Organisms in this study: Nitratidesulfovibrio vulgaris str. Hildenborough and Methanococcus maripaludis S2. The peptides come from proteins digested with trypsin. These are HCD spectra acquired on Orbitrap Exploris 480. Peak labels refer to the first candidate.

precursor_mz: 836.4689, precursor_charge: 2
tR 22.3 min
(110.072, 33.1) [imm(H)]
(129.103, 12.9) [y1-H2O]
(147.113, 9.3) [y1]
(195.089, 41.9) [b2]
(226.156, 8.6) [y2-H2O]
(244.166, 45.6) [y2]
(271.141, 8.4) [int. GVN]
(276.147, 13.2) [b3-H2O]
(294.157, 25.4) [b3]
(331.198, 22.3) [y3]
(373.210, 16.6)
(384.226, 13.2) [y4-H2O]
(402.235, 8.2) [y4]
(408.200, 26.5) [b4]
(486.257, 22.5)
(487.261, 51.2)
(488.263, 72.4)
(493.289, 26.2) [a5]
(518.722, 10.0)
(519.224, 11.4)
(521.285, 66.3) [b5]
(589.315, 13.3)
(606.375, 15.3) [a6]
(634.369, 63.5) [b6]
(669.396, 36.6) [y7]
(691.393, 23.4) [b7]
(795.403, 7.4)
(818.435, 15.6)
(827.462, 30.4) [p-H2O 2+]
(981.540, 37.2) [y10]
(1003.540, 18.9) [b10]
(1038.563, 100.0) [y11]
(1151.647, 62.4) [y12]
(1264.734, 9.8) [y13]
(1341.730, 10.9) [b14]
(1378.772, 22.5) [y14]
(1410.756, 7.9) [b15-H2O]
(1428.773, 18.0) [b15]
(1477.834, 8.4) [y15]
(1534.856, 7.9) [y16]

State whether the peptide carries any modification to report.
Negative.

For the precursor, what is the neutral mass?
Result 1670.923 Da; calc: (m/z − 1.00728) × 2.

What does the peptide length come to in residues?
The peptide is 17 residues long.

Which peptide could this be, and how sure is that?
HGVNIIGPNTPGLASPK, probability 0.99

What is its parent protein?
Succinate--CoA ligase [ADP-forming] subunit alpha (sucD, Q6LYN5, Methanococcus maripaludis), residues 115 to 131.

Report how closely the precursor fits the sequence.
The calculated m/z comes out at 836.4625, for an error of +7.7 ppm.

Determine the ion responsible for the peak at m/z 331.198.
m/z 331.198 is assigned as y3, that is, the last 3 residues (SPK), charge 1+.